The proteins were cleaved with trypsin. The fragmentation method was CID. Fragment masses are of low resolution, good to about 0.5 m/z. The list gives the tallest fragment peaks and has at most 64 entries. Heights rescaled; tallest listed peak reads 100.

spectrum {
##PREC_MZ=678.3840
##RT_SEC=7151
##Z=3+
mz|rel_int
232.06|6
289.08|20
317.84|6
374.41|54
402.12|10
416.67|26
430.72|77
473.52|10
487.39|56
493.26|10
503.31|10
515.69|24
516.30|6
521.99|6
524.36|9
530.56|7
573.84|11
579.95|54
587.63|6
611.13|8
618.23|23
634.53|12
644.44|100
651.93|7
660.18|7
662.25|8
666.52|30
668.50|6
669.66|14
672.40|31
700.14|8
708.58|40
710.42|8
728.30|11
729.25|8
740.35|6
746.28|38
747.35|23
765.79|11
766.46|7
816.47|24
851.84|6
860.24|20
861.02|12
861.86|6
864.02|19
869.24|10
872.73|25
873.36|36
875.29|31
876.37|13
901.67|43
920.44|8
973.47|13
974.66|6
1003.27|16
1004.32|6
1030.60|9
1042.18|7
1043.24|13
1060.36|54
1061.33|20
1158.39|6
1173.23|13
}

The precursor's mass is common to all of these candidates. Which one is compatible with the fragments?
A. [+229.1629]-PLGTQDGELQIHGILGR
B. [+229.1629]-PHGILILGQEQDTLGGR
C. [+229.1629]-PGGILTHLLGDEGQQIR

B
Matched b and y ions: 5 for A, 30 for B and 4 for C.

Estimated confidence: almost certain
Fragment assignments: 232.06 y2, 289.08 y3, 402.12 y4, 503.31 y5, 618.23 y6, 746.28 y7, 875.29 y8, 1003.27 y9, 1060.36 y10, 530.56 y10²⁺, 374.41 b5²⁺, 430.72 b6²⁺, 973.47 b7, 487.39 b7²⁺, 1030.60 b8, 515.69 b8²⁺, 579.95 b9²⁺, 644.44 b10²⁺, 708.58 b11²⁺, 765.79 b12²⁺, 816.47 b13²⁺, 873.36 b14²⁺, 901.67 b15²⁺, 728.30 y7-H2O, 864.02 b14-H2O²⁺, 493.26 a3 or y9-H2O²⁺, 672.40 precursor-H2O³⁺, 876.37 y8+i, 974.66 b7+i, 1004.32 y9+i, 1061.33 y10+i